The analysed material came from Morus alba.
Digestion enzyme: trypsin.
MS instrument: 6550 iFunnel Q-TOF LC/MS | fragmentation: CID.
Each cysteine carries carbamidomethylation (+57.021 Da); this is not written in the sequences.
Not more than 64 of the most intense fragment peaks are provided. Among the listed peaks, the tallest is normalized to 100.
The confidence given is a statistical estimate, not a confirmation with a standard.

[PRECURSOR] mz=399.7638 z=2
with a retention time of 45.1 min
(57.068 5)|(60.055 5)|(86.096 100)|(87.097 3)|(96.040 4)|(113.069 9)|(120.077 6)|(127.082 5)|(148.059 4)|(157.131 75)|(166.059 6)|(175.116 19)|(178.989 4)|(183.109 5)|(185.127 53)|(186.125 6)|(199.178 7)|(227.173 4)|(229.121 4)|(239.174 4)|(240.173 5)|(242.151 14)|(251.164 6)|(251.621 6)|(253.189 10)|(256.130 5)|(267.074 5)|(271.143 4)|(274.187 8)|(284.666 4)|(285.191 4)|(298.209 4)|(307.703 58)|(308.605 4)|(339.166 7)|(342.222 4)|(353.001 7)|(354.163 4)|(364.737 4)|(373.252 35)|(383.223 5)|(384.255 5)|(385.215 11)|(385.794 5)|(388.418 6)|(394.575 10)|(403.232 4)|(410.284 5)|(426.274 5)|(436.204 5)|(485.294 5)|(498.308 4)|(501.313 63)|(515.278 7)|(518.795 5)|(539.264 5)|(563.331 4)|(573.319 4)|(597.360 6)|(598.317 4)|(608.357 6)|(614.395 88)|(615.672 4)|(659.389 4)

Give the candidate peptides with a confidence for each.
{"ALIQVVR": "95%"}

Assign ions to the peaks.
* 86.096 = Imm-L/I
* 157.131 = a2
* 175.116 = y1
* 185.127 = b2
* 199.178 = LI-CO internal
* 227.173 = LI internal
* 242.151 = IQ internal
* 251.164 = y4++
* 274.187 = y2
* 298.209 = b3
* 307.703 = y5++
* 373.252 = y3
* 426.274 = b4
* 501.313 = y4
* 614.395 = y5

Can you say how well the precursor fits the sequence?
The m/z should be 399.7634 in theory, so the error is +0.9 ppm.

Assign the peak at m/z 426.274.
Assignment for m/z 426.274: b4, i.e. the first 4 residues (ALIQ), charge 1+.

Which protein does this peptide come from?
ABC transporter B family member 29 (L484_019140, W9QUA0, Morus notabilis), residues 149 to 155.

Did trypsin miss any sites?
Count: 0.